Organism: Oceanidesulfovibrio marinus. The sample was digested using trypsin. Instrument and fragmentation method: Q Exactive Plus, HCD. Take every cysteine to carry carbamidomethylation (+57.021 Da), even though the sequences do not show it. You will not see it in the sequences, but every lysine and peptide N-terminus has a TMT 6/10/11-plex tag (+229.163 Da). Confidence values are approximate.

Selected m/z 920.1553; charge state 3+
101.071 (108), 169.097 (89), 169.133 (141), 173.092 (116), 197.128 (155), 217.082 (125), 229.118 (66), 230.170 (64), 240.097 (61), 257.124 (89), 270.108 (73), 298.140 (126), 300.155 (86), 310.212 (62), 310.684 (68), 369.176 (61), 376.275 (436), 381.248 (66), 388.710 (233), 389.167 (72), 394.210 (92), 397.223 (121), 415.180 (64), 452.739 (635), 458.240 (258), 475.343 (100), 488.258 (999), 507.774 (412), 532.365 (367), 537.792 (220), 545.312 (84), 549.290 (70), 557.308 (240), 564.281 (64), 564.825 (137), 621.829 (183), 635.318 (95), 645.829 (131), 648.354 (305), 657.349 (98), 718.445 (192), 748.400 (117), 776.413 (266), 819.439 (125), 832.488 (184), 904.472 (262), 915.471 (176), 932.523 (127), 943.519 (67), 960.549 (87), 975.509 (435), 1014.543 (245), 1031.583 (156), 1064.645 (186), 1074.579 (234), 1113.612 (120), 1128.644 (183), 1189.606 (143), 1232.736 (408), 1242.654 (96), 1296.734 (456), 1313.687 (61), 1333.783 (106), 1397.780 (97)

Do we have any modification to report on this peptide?
The answer is no.

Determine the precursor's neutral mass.
2757.444 Da, found by subtracting 1.00728 from the m/z and multiplying the difference by 3.

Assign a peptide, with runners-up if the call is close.
DSINQQVVEAVDEAAQNWGVK
Match confidence: firm

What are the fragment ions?
- 101.071: immonium Q
- 230.170: whole tag
- 300.155: internal-VEA
- 376.275: y1
- 415.180: internal-EAVD
- 475.343: y2
- 532.365: y3
- 545.312: b3
- 718.445: y4
- 776.413: y19³⁺
- 832.488: y5
- 915.471: b6
- 943.519: y6-NH3
- 960.549: y6
- 1014.543: b7
- 1031.583: y7
- 1113.612: b8
- 1242.654: b9
- 1313.687: b10